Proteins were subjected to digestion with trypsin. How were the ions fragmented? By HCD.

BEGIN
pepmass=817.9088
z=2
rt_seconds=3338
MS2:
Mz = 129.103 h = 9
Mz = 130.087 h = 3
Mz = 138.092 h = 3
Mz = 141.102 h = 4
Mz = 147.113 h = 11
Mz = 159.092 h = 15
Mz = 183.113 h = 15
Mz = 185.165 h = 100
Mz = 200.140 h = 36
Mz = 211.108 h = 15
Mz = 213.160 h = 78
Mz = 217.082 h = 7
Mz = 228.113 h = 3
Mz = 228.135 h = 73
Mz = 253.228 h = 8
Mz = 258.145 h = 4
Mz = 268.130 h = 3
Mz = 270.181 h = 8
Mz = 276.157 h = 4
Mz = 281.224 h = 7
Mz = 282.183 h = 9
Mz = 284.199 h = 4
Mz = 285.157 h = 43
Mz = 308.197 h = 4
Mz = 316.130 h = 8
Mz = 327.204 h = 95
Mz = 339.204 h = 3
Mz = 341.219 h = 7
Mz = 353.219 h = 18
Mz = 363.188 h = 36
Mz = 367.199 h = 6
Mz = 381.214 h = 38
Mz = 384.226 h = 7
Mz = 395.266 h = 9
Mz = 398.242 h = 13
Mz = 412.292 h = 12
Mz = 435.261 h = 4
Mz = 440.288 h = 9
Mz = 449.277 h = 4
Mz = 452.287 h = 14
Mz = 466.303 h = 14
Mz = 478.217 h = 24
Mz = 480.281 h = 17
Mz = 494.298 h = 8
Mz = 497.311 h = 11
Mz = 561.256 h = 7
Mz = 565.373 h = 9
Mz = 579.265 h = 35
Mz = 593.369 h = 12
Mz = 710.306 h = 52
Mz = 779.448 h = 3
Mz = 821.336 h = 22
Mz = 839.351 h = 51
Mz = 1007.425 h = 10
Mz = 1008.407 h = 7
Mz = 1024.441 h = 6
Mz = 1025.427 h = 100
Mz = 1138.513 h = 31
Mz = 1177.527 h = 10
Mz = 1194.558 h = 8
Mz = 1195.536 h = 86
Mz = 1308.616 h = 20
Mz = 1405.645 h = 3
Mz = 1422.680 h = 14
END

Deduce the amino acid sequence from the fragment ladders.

A precursor at m/z 817.9088 with charge 2+ means a neutral mass of 1633.803 Da.

y ladder from the C-terminus, baseline water + proton = 19.018:
y1 147.113: +128.095 = K
y2 276.157: +129.044 = E
y3 363.188: +87.031 = S
y4 478.217: +115.029 = D
y5 579.265: +101.048 = T
y6 710.306: +131.041 = M
y7 839.351: +129.045 = a gap consistent with E
y8 1025.427: +186.076 = W
y9 1138.513: +113.086 = L/I
y10 1195.536: +57.023 = G
y11 1308.616: +113.080 = L/I
Last y ion to MH+: 326.19 = unidentified residues

b series, reading in from the N-terminus, initial value a proton (1.007):
b2 213.160: +212.153 = a gap, perhaps L/I + V
b3 327.204: +114.044 = N
b4 440.288: +113.084 = L/I
b5 497.311: +57.023 = G

Together the steps give <gap 212.153>NLGLW<gap 129.045>MTDSEK, with each open stretch written as its mass. Leu and Ile weigh the same, so both are written L.

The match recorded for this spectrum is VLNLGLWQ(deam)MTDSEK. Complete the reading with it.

212.153 Da is VL, whose residues add up to 212.152.
129.045 Da is Q(deam), whose residues add up to 129.043.
Its calculated mass is 1633.802 Da, and the precursor gives 1633.803.

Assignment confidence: high, 99%
Fragment annotation: {"y1-H2O": 129.103, "y1-NH3": 130.087, "y1": 147.113, "immonium W": 159.092, "a2": 185.165, "internal-LN-CO": 200.140, "b2": 213.160, "internal-TD": 217.082, "internal-LN": 228.135, "y2-H2O": 258.145, "y2": 276.157, "internal-LGL": 284.199, "internal-NLG": 285.157, "internal-WQ(deam)": 316.130, "b3": 327.204, "internal-LNL": 341.219, "y3": 363.188, "internal-LNLG": 398.242, "a4": 412.292, "b4": 440.288, "y4": 478.217, "b5-NH3": 480.281, "b5": 497.311, "y5-H2O": 561.256, "y5": 579.265, "b6-NH3": 593.369, "y6": 710.306, "b7-NH3": 779.448, "y7-H2O": 821.336, "y7": 839.351, "y8-H2O": 1007.425, "y8-NH3": 1008.407, "y8": 1025.427, "y9": 1138.513, "y10-H2O": 1177.527, "y10": 1195.536, "y11": 1308.616, "y12-NH3": 1405.645}